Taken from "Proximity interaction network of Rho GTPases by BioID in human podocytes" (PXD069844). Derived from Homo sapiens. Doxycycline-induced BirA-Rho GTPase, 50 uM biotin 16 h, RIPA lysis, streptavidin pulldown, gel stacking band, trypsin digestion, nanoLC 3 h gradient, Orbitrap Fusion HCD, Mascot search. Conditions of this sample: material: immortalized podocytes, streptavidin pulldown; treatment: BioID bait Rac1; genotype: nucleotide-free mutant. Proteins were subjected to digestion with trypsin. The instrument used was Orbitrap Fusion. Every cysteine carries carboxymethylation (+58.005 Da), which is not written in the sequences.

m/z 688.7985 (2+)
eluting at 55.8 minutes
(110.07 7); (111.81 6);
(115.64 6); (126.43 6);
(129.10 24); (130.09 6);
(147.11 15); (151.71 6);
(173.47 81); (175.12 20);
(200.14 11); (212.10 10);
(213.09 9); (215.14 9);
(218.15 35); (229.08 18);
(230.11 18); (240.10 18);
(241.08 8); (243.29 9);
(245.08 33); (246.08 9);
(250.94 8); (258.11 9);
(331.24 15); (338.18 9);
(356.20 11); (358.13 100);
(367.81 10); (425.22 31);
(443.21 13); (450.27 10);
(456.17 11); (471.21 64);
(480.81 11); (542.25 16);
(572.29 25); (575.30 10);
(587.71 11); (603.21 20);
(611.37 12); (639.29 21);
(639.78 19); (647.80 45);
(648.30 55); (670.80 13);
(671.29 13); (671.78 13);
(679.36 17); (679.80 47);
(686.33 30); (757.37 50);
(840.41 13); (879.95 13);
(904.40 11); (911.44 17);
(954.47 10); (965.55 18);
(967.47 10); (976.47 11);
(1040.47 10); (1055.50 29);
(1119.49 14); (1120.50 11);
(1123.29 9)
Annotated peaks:
* 757.37 = y6
* 679.80 = prec-H2O^2+
* 425.22 = y3
* 686.33 = y5
* 1055.50 = y9-CH4SO
* 572.29 = y4
* 175.12 = y1
* 603.21 = b5-NH3
* 240.10 = b2-H2O
* 230.11 = a2
* 1119.49 = y9
* 904.40 = y7
* 456.17 = b4-NH3
* 338.18 = y2
* 258.11 = b2
* 241.08 = b2-NH3
What it could be:
#1 QETNM[Oxidation]ANFSYR - 99%
Chemical formula: C57H85N17O21S; Calculated monoisotopic mass: 1375.5827 Da; Matched intensity: 28%; Organism: Homo sapiens